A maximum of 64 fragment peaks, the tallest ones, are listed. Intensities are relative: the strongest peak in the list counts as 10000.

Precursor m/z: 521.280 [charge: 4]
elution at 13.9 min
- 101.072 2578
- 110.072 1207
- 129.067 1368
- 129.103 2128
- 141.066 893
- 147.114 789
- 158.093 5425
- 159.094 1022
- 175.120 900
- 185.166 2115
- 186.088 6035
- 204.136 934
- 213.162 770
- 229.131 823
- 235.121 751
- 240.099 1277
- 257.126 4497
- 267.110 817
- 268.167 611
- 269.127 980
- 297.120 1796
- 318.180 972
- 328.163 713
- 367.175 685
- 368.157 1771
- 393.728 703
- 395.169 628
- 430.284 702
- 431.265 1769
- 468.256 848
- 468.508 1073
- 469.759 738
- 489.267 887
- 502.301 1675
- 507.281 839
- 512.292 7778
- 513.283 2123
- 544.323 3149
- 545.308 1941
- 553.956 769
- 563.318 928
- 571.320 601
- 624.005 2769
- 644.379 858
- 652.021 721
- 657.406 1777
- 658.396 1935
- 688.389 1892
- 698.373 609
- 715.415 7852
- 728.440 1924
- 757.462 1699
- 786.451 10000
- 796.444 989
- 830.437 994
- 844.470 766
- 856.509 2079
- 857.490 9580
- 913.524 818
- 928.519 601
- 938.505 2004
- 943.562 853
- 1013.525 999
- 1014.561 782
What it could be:
#1 GAEHPHLAQKPEVWAVQGK - 0.99
PTMs: none | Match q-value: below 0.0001 | Protein: Large ribosomal subunit protein uL13 (rplM, A0A8S0XVB5) | Location: 127-145 | Taxon: Acididesulfobacillus acetoxydans | Precursor neutral mass: 2081.091 Da
Labelled peaks: 101.072 -> a2, 129.103 -> y1-H2O, 688.389 -> y6, 431.265 -> y4, 502.301 -> y5, 129.067 -> b2, 240.099 -> b3-H2O, 110.072 -> imm. H, 159.094 -> imm. W, 1013.525 -> y9, 204.136 -> y2, 563.318 -> y15 3+, 489.267 -> y17 4+, 507.281 -> y9 2+, 147.114 -> y1, 844.470 -> y15 2+, 652.021 -> y17 3+, 367.175 -> a4, 395.169 -> b4, 571.320 -> y10 2+
Likely co-fragmented peptide: NAAAGLNLGGGK (2+), giving 186.088 -> b2, 257.126 -> b3, 318.180 -> y4, 328.163 -> b4, 545.308 -> y6, 658.396 -> y7, 715.415 -> y8, 786.451 -> y9, 857.490 -> y10

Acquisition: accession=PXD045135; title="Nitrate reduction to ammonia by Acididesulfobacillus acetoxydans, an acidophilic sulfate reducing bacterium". The biological source of the sample is Acididesulfobacillus acetoxydans. The sample: strain: DSM 29876; material: cells; medium: anoxic basal medium with glycerol and yeast extract; time: mid-exponential phase; treatment: nitrate as electron acceptor (20 mM nitrate). Digest: trypsin. Recorded with HCD fragmentation (instrument: Orbitrap Exploris 480).